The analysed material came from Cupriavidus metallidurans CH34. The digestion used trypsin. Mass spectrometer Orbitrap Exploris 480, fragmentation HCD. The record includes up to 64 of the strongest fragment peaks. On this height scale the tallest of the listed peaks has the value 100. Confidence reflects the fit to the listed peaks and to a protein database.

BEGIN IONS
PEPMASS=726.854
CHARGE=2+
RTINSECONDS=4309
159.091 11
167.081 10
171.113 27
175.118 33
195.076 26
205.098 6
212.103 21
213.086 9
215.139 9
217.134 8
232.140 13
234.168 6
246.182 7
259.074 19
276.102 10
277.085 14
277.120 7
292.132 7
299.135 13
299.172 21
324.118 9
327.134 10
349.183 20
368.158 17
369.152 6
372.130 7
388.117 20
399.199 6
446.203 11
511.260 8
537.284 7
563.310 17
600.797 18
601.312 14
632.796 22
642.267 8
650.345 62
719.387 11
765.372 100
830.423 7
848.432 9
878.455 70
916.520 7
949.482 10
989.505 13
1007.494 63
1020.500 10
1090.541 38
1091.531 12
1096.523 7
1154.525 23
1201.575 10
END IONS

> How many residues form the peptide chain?
Number of residues: 13.

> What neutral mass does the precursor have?
First m/z − 1.00728, then × 2: 1451.693 Da.

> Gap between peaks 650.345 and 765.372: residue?
Measured gap 115.027 versus residue mass 115.027: a match to aspartate (D).

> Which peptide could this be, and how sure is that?
GLQM[Oxidation]EIDSTLSSR (confidence 0.99)

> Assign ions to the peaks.
171.113: b2, 175.118: y1, 215.139: TL internal, 259.074: M[Oxidation]E-H2O internal, 276.102: QM[Oxidation] internal, 277.085: M[Oxidation]E internal, 299.172: b3, 349.183: y3, 446.203: b4, 563.310: y5, 632.796: y11-H2O^2, 650.345: y6, 765.372: y7, 878.455: y8, 989.505: y9-H2O, 1007.494: y9, 1090.541: y10-CH4SO, 1154.525: y10